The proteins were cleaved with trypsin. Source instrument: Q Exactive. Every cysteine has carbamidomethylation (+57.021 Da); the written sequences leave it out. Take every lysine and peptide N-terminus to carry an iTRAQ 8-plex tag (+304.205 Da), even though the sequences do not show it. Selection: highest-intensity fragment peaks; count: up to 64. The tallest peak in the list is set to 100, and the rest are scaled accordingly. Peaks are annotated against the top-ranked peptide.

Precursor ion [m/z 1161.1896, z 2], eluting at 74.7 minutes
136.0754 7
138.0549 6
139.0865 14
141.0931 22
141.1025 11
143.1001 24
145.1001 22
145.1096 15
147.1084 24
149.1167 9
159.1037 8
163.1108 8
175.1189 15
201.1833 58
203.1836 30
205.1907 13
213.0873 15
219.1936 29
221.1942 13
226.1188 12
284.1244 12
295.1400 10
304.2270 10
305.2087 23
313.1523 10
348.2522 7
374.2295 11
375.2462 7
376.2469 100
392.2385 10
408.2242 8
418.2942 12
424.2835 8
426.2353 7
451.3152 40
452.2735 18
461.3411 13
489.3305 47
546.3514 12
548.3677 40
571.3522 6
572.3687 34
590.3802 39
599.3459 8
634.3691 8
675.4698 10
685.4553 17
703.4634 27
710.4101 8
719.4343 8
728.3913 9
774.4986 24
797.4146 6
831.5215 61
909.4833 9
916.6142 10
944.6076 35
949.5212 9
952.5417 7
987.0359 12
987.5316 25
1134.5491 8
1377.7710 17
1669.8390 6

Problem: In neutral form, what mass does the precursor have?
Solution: From (m/z − 1.00728) × 2 we get 2320.365 Da.

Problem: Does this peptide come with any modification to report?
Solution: None to report.

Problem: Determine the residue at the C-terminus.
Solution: The residue is lysine (K).

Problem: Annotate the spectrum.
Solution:
226.1188  internal-PQ
295.1400  internal-PQS-H2O
313.1523  internal-PQS
348.2522  a1
376.2469  b1
426.2353  internal-IPQS
451.3152  y1
461.3411  a2
489.3305  b2
572.3687  b3-H2O
590.3802  b3
675.4698  a4
685.4553  b4-H2O
703.4634  b4
710.4101  y3
774.4986  b5
831.5215  b6
916.6142  a7
944.6076  b7
952.5417  y5
1377.7710  y9

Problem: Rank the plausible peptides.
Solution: AITIAGIPQSIIECVK
Estimated probability: 0.99

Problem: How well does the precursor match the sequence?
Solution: Theoretical m/z = 1161.1898, thus error = -0.1 ppm.

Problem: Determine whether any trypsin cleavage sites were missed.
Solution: There are none.

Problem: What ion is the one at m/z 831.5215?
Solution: You are looking at b6 at m/z 831.5215, which corresponds to the first 6 residues (AITIAG), charge 1+.